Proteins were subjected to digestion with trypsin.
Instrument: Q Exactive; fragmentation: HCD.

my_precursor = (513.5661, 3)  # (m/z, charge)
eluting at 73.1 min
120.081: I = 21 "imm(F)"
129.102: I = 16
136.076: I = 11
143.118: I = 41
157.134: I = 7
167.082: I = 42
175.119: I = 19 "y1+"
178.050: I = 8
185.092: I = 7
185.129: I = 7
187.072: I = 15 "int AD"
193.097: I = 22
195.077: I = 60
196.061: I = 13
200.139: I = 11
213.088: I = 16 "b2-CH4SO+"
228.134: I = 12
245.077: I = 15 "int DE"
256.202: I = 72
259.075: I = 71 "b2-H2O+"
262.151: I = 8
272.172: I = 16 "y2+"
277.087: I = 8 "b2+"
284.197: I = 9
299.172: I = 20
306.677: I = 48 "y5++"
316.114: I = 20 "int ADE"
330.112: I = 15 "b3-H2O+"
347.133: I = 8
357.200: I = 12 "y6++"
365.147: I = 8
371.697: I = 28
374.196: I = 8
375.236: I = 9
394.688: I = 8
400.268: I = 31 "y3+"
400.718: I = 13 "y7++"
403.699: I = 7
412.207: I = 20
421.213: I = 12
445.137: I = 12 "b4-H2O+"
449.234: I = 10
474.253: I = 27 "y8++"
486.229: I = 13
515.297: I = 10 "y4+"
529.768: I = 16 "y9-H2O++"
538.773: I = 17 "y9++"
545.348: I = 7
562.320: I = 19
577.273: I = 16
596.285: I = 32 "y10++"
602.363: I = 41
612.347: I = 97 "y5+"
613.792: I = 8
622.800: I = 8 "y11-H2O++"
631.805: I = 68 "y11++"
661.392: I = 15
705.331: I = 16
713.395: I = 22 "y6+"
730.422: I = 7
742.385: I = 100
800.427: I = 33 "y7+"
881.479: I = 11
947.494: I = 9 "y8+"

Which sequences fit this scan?
EM[+15.9949]ADEFSTPDKPR
Certainty: almost certain

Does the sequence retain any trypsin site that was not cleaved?
No, none.

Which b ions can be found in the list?
b2.

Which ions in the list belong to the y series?
y1, y2, y3, y4, y5, y6, y7, y8, y9, y10 and y11.

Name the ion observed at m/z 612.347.
m/z 612.347 is y5+: the last 5 residues (PDKPR), charge 1+.